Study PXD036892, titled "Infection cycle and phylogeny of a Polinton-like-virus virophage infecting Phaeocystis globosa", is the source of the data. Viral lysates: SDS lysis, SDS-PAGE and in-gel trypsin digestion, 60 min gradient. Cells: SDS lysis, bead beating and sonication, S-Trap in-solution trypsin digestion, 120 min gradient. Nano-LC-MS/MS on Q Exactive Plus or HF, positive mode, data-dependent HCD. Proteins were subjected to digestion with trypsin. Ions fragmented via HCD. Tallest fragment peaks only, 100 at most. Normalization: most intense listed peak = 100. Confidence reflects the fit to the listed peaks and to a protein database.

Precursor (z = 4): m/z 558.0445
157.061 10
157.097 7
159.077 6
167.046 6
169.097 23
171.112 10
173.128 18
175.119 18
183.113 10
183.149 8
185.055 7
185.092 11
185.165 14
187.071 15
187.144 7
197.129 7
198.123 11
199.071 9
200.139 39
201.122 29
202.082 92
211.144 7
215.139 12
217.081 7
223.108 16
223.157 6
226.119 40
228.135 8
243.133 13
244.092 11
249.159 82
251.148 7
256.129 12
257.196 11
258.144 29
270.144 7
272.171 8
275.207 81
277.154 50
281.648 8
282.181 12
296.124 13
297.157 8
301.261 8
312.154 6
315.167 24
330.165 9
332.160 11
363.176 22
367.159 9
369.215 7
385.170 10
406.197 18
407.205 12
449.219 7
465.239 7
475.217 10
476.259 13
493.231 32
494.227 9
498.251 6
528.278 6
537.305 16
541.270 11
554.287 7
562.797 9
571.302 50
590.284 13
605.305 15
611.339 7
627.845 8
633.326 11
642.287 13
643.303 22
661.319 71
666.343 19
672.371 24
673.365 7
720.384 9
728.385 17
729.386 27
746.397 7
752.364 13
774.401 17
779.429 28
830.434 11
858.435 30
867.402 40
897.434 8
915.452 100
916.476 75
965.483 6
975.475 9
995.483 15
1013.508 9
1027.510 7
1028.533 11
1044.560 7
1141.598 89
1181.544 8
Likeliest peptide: YLESPALSNIPQHLEFDKK
Match probability: 99%
Other contenders: none found
Mods: none | Theoretical neutral mass: 2228.1477 Da | Mass error: +0.5 ppm | Bonds covered: 12 of 18 | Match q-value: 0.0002 | Observed mass: 2228.149 Da | Order not shown by the fragments: Y1-L2, S8-N9, P11-H13, F16-D17
Fragment matches: a2 at 249.159, int SPA at 256.129, y2-H2O at 257.196, y2 at 275.207, b2 at 277.154, int PAL at 282.181, int LSN-H2O at 297.157, int LES-H2O at 312.154, int LSN at 315.167, int LES at 330.165, int PQH at 363.176, int SPAL at 369.215, int ESPA at 385.170, b3 at 406.197, b4-H2O at 475.217, int IPQH at 476.259, b4 at 493.231, y4 at 537.305, y9 2+ at 571.302, b5 at 590.284, int PQHLE at 605.305, y10 2+ at 627.845, a6 at 633.326, b6-H2O at 643.303, b6 at 661.319, y5 at 666.343, y12 2+ at 728.385, b7 at 774.401, y6 at 779.429, b9 at 975.475, y8-NH3 at 1027.510, y9 at 1141.598